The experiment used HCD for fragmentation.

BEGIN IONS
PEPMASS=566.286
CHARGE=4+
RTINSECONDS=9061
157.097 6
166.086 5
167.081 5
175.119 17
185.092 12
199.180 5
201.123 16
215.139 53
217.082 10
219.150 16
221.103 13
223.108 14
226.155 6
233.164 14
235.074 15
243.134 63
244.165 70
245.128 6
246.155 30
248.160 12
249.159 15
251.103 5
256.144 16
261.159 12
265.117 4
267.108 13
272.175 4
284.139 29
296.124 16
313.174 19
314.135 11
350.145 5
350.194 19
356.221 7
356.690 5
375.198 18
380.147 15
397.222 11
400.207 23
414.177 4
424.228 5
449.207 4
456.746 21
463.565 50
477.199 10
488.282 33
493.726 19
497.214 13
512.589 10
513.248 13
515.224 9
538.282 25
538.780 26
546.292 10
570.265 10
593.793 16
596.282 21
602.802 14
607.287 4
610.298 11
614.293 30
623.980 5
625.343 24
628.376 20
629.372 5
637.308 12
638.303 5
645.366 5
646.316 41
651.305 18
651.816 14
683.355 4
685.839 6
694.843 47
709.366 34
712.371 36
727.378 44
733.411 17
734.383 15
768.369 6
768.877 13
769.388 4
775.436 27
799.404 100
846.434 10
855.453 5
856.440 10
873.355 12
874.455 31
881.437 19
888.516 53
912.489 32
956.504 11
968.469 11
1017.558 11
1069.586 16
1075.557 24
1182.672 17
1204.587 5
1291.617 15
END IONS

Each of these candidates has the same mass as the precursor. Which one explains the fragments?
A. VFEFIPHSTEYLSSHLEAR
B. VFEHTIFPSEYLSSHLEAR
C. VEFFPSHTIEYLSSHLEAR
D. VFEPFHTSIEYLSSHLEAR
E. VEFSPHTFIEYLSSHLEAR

Pick B, VFEHTIFPSEYLSSHLEAR.

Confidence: almost certain
Fragment ions: 157.097: int. PS-CO | 167.081: int. PS-H2O | 175.119: y1 | 185.092: int. PS | 201.123: int. LS | 215.139: int. TI | 217.082: int. SE | 219.150: a2 | 233.164: int. IF-CO | 243.134: int. LE | 245.128: int. FP | 246.155: y2 | 261.159: int. IF | 267.108: int. EH | 296.124: int. PSE-H2O | 313.174: y5 2+ | 314.135: int. PSE | 356.690: y6 2+ | 375.198: y3 | 380.147: int. SEY | 400.207: y7 2+ | 414.177: int. FEH | 456.746: y8 2+ | 463.565: y12 3+ | 477.199: int. PSEY | 488.282: y4 | 512.589: y13 3+ | 513.248: b4 | 515.224: int. FEHT | 538.282: y9 2+ | 538.780: y9 2+ isotope | 593.793: y10-H2O 2+ | 596.282: b5-H2O | 602.802: y10 2+ | 614.293: b5 | 625.343: y5 | 637.308: y11-H2O 2+ | 646.316: y11 2+ | 685.839: y12-H2O 2+ | 694.843: y12 2+ | 709.366: b6-H2O | 712.371: y6 | 727.378: b6 | 768.369: y13 2+ | 799.404: y7 | 856.440: b7-H2O | 874.455: b7 | 912.489: y8 | 1075.557: y9 | 1204.587: y10 | 1291.617: y11